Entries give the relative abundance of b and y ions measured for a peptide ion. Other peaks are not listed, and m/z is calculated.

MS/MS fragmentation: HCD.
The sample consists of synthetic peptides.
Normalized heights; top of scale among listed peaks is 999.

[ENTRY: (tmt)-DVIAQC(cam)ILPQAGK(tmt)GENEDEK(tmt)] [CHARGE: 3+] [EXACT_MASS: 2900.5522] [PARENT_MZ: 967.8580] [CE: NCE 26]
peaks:
(345.1971 156) = b1, (376.2757 120) = y1, (444.2656 180) = b2, (505.3183 349) = y2, (557.3496 205) = b3
(620.3453 60) = y3, (628.3867 132) = b4, (703.8800 36) = y8 2+, (732.3907 96) = y9 2+, (749.3879 48) = y4
(756.4453 108) = b5, (767.9093 96) = y10 2+, (831.9386 36) = y11 2+, (863.4308 108) = y5, (880.4650 999) = y12 2+
(916.4760 120) = b6, (927.0396 108) = b13 2+, (937.0070 313) = y13 2+, (993.5490 108) = y14 2+, (1020.0716 48) = b15 2+
(1029.5601 132) = b7, (1049.4949 84) = y7, (1073.5643 84) = y15 2+, (1137.5936 36) = y16 2+, (1141.6144 60) = b17 2+
(1142.6440 289) = b8, (1173.1122 193) = y17 2+, (1199.1278 193) = b18 2+, (1229.6543 60) = y18 2+, (1263.6492 36) = b19 2+

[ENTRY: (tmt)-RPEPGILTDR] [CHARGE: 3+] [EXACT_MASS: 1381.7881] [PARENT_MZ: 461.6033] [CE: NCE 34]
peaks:
(175.1190 999) = y1, (193.6393 110) = b1 2+, (242.1657 30) = b2 2+, (252.6425 40) = y4 2+, (290.1459 50) = y2
(306.6870 999) = b3 2+, (355.2133 30) = b4 2+, (383.7241 220) = b5 2+, (386.2216 130) = y7 2+, (386.2713 70) = b1
(391.1936 250) = y3, (440.2661 380) = b6 2+, (483.3241 60) = b2, (496.8082 320) = b7 2+, (499.2693 20) = y9 2+
(504.2776 500) = y4, (547.3320 110) = b8 2+, (604.8455 919) = b9 2+, (612.3667 40) = b3, (617.3617 110) = y5
(674.3832 220) = y6, (766.4409 70) = b5, (771.4359 519) = y7, (879.5250 70) = b6, (997.5313 70) = y9

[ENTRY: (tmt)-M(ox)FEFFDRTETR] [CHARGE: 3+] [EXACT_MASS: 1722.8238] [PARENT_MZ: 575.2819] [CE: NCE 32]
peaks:
(175.1190 180) = y1, (276.1666 999) = y2, (331.6826 549) = y5 2+, (377.2056 40) = b1, (389.1961 20) = y6 2+
(405.2092 40) = y3, (462.7303 10) = y7 2+, (506.2569 120) = y4, (524.2740 70) = b2, (536.2645 460) = y8 2+
(600.7858 20) = y9 2+, (609.7944 30) = b7 2+, (653.3166 170) = b3, (660.3182 20) = b8 2+, (662.3580 20) = y5
(674.3200 100) = y10 2+, (724.8395 420) = b9 2+, (775.3633 60) = b10 2+, (800.3850 90) = b4, (1062.4803 50) = b6

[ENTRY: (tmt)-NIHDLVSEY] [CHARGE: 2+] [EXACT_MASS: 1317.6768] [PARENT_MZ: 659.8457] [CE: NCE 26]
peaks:
(182.0812 50) = y1, (311.1237 30) = y2, (344.2131 20) = b1, (355.1952 609) = b4 2+, (398.1558 80) = y3
(411.7372 999) = b5 2+, (457.2972 60) = b2, (461.2714 629) = b6 2+, (497.2242 30) = y4, (504.7874 290) = b7 2+
(569.3087 320) = b8 2+, (594.3561 90) = b3, (709.3831 150) = b4, (822.4671 160) = b5, (921.5355 200) = b6
(1008.5676 30) = b7, (1137.6101 10) = b8

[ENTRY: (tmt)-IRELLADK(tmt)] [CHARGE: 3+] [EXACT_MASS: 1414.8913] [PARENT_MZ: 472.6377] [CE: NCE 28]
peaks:
(246.1550 30) = y2 2+, (250.1813 170) = b2 2+, (281.6735 30) = y3 2+, (314.7026 310) = b3 2+, (338.2156 20) = y4 2+
(343.2543 60) = b1, (371.2447 170) = b4 2+, (376.2757 779) = y1, (427.7867 220) = b5 2+, (463.3052 210) = b6 2+
(491.3027 659) = y2, (520.8187 969) = b7 2+, (537.3295 30) = y7 2+, (562.3398 999) = y3, (628.3979 20) = b3
(675.4238 270) = y4, (741.4821 40) = b4, (788.5079 160) = y5, (854.5661 60) = b5, (917.5505 60) = y6
(925.6032 30) = b6, (1040.6301 60) = b7

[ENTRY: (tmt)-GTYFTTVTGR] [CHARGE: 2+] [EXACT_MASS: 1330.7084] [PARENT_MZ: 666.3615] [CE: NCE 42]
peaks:
(175.1190 839) = y1, (232.1404 230) = y2, (287.1917 310) = b1, (333.1881 220) = y3, (388.2393 460) = b2
(391.2138 130) = y7 2+, (432.2565 160) = y4, (533.3042 190) = y5, (551.3027 999) = b3, (634.3519 160) = y6
(698.3711 599) = b4, (781.4203 450) = y7, (799.4188 410) = b5, (900.4664 330) = b6, (944.4836 100) = y8
(999.5349 50) = b7, (1045.5312 50) = y9, (1157.6040 80) = b9

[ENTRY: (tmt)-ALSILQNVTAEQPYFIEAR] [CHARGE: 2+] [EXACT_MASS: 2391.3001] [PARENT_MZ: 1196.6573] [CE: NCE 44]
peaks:
(175.1190 240) = y1, (246.1561 300) = y2, (301.2073 759) = b1, (375.1987 40) = y3, (414.2914 559) = b2
(488.2827 40) = y4, (501.3234 999) = b3, (614.4075 390) = b4, (635.3511 50) = y5, (727.4915 240) = b5
(798.4145 20) = y6, (855.5501 140) = b6, (895.4672 150) = y7, (969.5930 110) = b7, (1023.5258 80) = y8
(1068.6615 30) = b8, (1152.5684 20) = y9, (1169.7091 20) = b9, (1223.6055 40) = y10, (1324.6532 40) = y11
(1423.7216 20) = y12, (1537.7645 20) = y13, (1665.8231 10) = y14, (1778.9072 20) = y15

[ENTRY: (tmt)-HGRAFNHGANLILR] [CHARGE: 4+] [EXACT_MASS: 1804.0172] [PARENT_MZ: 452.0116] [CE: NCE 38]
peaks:
(175.1190 200) = y1, (184.1182 10) = b1 2+, (288.2030 150) = y2, (290.6795 20) = b3 2+, (326.1980 10) = b4 2+
(350.5245 160) = b7 3+, (367.2291 30) = b1, (369.5317 140) = b8 3+, (393.2107 20) = b9 3+, (399.7322 50) = b5 2+
(401.2871 170) = y3, (424.2506 20) = b2, (431.2250 50) = b10 3+, (456.7537 999) = b6 2+, (514.3712 90) = y4
(525.2831 60) = b7 2+, (553.7939 80) = b8 2+, (589.3124 20) = b9 2+, (628.4141 130) = y5, (646.3339 110) = b10 2+
(699.4512 60) = y6, (702.8760 10) = b11 2+, (756.4727 70) = y7, (912.5001 20) = b6

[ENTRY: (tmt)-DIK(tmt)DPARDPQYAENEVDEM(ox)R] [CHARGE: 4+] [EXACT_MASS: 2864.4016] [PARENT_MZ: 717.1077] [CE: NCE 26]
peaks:
(322.1544 103) = y2, (451.1969 138) = y3, (457.2662 344) = b8 3+, (465.7867 999) = b4 2+, (532.3033 34) = b10 3+
(566.2239 69) = y4, (586.6577 69) = b11 3+, (610.3368 138) = b12 3+, (653.3510 172) = b13 3+, (665.2923 69) = y5
(685.3956 69) = b8 2+, (691.3653 69) = b14 3+, (734.3795 241) = b15 3+, (767.4023 103) = b16 3+, (805.7446 310) = b17 3+
(848.7588 138) = b18 3+, (908.3778 69) = y7, (968.4287 379) = y16 2+, (1496.6322 34) = y12

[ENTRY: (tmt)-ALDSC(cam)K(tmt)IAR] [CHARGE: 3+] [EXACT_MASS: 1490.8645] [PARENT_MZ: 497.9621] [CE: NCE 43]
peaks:
(175.1190 999) = y1, (246.1561 80) = y2, (301.2073 290) = b1, (358.7527 30) = y4 2+, (359.2401 70) = y3
(414.2914 230) = b2, (438.7680 20) = y5 2+, (482.2840 629) = y6 2+, (529.3184 689) = b3, (539.7975 80) = y7 2+
(567.3231 440) = b6 2+, (596.3395 70) = y8 2+, (616.3503 110) = b4, (623.8651 100) = b7 2+, (659.3837 160) = b8 2+
(776.3810 60) = b5, (1078.5876 30) = y7

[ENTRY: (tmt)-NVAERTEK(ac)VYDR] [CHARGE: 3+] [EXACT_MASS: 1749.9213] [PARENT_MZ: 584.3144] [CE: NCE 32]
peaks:
(175.1190 999) = y1, (290.1459 40) = y2, (344.2131 100) = b1, (361.6952 20) = y5 2+, (400.2348 130) = b5 2+
(443.2816 100) = b2, (450.7587 20) = b6 2+, (453.2092 100) = y3, (476.7404 20) = y7 2+, (514.3187 90) = b3
(515.2800 170) = b7 2+, (552.2776 90) = y4, (554.7909 120) = y8 2+, (600.3327 120) = b8 2+, (643.3613 60) = b4
(649.8669 100) = b9 2+, (654.8307 20) = y10 2+, (704.3650 20) = y11 2+, (722.3832 70) = y5, (731.3986 30) = b10 2+
(788.9120 300) = b11 2+, (851.4258 20) = y6, (952.4734 40) = y7, (1029.5526 20) = b7